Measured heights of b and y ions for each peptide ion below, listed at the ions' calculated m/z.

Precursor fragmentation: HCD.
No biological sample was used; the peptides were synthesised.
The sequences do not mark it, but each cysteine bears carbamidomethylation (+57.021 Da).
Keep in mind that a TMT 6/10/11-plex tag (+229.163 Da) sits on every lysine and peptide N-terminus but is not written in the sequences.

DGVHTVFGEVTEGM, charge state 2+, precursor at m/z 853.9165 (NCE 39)
150.06|23 = y1
207.08|14 = y2
345.20|20 = b1
402.22|27 = b2
437.17|2 = y4
493.27|30 = b7^2
501.29|100 = b3
521.78|48 = b8^2
586.30|55 = b9^2
635.84|2 = b10^2
638.35|66 = b4
739.39|39 = b5
838.46|20 = b6
985.53|9 = b7
1042.55|7 = b8
1171.59|11 = b9

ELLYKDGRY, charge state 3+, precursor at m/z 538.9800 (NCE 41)
182.08|12 = y1
359.21|57 = b1
395.20|100 = y3
434.25|6 = y5^2
472.30|64 = b2
510.23|7 = y4
553.35|18 = b5^2
572.32|6 = y7^2
585.38|56 = b3
610.87|91 = b6^2
628.86|12 = y8^2
639.38|19 = b7^2
748.44|23 = b4
867.49|5 = y5
1030.55|8 = y6
1143.64|7 = y7
1256.72|3 = y8

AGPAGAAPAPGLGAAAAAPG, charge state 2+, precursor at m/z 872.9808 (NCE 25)
173.09|36 = y2
244.13|10 = y3
315.17|46 = y4
386.20|7 = y5
654.38|23 = b6
725.41|39 = b7
822.47|26 = b8
852.46|10 = y11
893.50|100 = b9
1160.66|7 = b12
1359.76|9 = b15
1430.80|29 = b16
1501.83|10 = b17
1572.87|16 = b18

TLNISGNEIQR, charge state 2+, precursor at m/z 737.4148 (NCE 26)
175.12|78 = y1
303.18|9 = y2
331.22|83 = b1
416.26|53 = y3
444.30|50 = b2
545.30|6 = y4
558.34|64 = b3
671.43|63 = b4
716.37|45 = y6
758.46|25 = b5
803.40|84 = y7
815.48|14 = b6
916.48|37 = y8
929.53|26 = b7
1030.53|65 = y9
1058.57|100 = b8
1143.61|75 = y10
1171.65|53 = b9
1299.71|42 = b10

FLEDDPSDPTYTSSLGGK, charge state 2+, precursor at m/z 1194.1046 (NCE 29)
376.28|6 = y1
377.24|13 = b1
433.30|7 = y2
490.32|29 = b2
603.40|7 = y4
619.37|12 = b3
690.43|8 = y5
734.39|36 = b4
777.47|12 = y6
849.42|100 = b5
878.51|12 = y7
946.47|2 = b6
1033.50|3 = b7
1041.58|7 = y8
1142.63|2 = y9
1148.53|71 = b8
1239.68|84 = y10
1346.63|3 = b10
1354.71|4 = y11
1441.74|2 = y12
1509.69|3 = b11
1538.79|48 = y13
1610.74|1 = b12
1653.82|11 = y14
1768.84|3 = y15
1784.81|1 = b14
1897.89|3 = y16

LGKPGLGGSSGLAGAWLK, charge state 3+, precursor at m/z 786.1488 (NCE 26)
343.25|14 = b1
376.28|43 = y1
379.27|21 = b3^2
489.36|29 = y2
512.85|14 = b6^2
541.36|7 = b7^2
613.39|14 = b9^2
656.90|14 = b10^2
675.44|36 = y3
685.41|21 = b11^2
741.96|71 = b12^2
746.48|14 = y4
757.53|14 = b3
777.47|100 = b13^2
800.46|14 = y15^2
803.50|57 = y5
805.99|36 = b14^2
841.50|79 = b15^2
874.53|36 = y6
934.54|43 = b16^2
991.09|36 = b17^2
1007.60|21 = y17^2
1044.64|7 = y8
1332.75|7 = y12

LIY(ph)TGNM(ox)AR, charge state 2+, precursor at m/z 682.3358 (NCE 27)
175.12|64 = y1
246.16|35 = y2
343.25|100 = b1
393.19|13 = y3
456.34|49 = b2
507.23|12 = y4
564.26|7 = y5
665.30|32 = y6
699.37|21 = b3
800.42|7 = b4
857.44|18 = b5
908.33|24 = y7
971.48|25 = b6
1021.42|54 = y8
1118.52|13 = b7
1189.55|24 = b8

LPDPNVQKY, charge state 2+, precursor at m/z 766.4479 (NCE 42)
343.25|99 = b1
440.31|6 = b2
489.28|3 = y6^2
539.34|49 = y2
555.33|100 = b3
652.39|1 = b4
667.40|47 = y3
865.50|4 = b6
880.51|14 = y5
977.56|86 = y6
993.56|3 = b7
1092.59|4 = y7
1189.64|17 = y8

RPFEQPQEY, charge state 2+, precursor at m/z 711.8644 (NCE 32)
182.08|13 = y1
311.12|2 = y2
380.22|25 = b4^2
386.27|23 = b1
439.18|4 = y3
444.25|48 = b5^2
492.78|36 = b6^2
536.24|32 = y4
556.81|100 = b7^2
621.33|99 = b8^2
664.29|2 = y5
759.44|46 = b4
887.49|77 = b5
984.55|2 = b6
1037.46|5 = y8
1112.60|16 = b7
1241.65|6 = b8

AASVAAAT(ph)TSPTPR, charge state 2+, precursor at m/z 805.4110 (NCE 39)
175.12|64 = y1
272.17|44 = y2
301.21|90 = b1
372.24|64 = b2
459.28|100 = b3
470.27|40 = y4
557.30|19 = y5
558.34|67 = b4
629.38|90 = b5
658.35|47 = y6
700.42|67 = b6
771.46|25 = b7
1435.70|10 = b13